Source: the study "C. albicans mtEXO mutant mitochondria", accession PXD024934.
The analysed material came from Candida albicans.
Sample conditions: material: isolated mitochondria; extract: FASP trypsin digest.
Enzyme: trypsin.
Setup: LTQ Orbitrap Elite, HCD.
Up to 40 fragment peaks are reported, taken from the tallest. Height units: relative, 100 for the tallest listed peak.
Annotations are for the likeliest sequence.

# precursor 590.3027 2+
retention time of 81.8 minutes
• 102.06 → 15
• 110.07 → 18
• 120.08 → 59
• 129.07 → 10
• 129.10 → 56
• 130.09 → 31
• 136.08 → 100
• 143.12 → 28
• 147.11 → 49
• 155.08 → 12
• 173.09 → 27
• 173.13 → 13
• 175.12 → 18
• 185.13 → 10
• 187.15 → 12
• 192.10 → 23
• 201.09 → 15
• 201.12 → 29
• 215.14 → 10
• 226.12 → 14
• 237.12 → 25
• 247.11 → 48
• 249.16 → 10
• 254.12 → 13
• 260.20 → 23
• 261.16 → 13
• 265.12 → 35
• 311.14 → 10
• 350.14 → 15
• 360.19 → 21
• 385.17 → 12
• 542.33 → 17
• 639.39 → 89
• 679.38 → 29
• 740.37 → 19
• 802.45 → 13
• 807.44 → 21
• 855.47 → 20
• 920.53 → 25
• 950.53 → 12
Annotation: 147.11 is y1 +K, 261.16 is y2 +N, 350.14 is b3 +EYG, 129.10 is y1-H2O, 130.09 is y1-NH3, 102.06 is a1, 265.12 is a2, 136.08 is immonium Y
Sequence: EYGIEDIVNK
Reliability: 0.90
Alternatives: none
Modified residues: none
Elemental formula: C52H82N12O19
Calculated mass: 1178.5819 Da
Intensity explained: 31%
Bonds covered: 3 of 9
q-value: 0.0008
Protein's organism: Candida albicans
Precursor neutral mass: 1178.591 Da